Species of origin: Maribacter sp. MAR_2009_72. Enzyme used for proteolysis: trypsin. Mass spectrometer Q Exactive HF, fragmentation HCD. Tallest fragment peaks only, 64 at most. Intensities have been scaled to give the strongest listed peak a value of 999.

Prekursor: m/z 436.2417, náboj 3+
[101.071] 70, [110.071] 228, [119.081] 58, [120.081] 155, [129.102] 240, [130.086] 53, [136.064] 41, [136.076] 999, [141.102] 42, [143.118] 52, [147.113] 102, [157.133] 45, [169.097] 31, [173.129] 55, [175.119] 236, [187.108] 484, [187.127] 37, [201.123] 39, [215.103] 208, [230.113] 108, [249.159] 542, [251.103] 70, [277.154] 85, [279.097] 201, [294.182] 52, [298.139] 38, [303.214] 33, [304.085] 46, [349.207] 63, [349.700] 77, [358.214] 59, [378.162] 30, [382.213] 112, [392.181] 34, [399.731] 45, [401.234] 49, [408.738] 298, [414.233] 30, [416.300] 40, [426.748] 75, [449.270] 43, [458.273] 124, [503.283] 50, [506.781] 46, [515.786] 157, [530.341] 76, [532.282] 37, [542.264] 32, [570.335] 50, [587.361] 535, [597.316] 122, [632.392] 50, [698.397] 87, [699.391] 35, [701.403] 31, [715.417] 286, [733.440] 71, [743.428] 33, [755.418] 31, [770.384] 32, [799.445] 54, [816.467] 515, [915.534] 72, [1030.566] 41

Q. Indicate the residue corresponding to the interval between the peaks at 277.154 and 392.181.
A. Measured gap 115.027 versus residue mass 115.027: a match to aspartate (D).

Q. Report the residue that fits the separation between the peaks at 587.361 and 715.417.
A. Observed difference: 128.056. Matching residue: glutamine (Q). Residue mass: 128.059.

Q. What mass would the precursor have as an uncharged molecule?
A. 1305.703 Da, i.e. (m/z − 1.00728) × 3.

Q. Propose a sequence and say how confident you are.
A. LYDVTQGNLKR
Probability: 0.99

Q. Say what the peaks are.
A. imm. Q = 101.07 | imm. Y = 136.08 | int VT-CO = 173.13 | y1 = 175.12 | int DV-CO = 187.11 | int VT = 201.12 | int DV = 215.10 | int TQ = 230.11 | a2 = 249.16 | int YD-CO = 251.10 | b2 = 277.15 | int YD = 279.10 | y5^2 = 294.18 | y2 = 303.21 | y6-NH3^2 = 349.70 | y6^2 = 358.21 | int YDV = 378.16 | b3 = 392.18 | y7-H2O^2 = 399.73 | y7^2 = 408.74 | y3 = 416.30 | y8-H2O^2 = 449.27 | y8^2 = 458.27 | y9-H2O^2 = 506.78 | y9^2 = 515.79 | y4 = 530.34 | y5-NH3 = 570.34 | y5 = 587.36 | y10^2 = 597.32 | y6-NH3 = 698.40 | y6 = 715.42 | y7-NH3 = 799.45 | y7 = 816.47 | y8 = 915.53 | y9 = 1030.57

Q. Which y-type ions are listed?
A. y1, y2, y3, y4, y5, y6, y7, y8, y9 and y10.

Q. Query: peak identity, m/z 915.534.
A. The m/z 915.534 peak is y8, meaning the last 8 residues (VTQGNLKR), charge 1+.

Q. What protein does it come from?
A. Replicative DNA helicase (SAMN05192540_2399, A0A1H4PWJ7, Maribacter dokdonensis), residues 163 to 173; number of other genes with the same peptide: 1.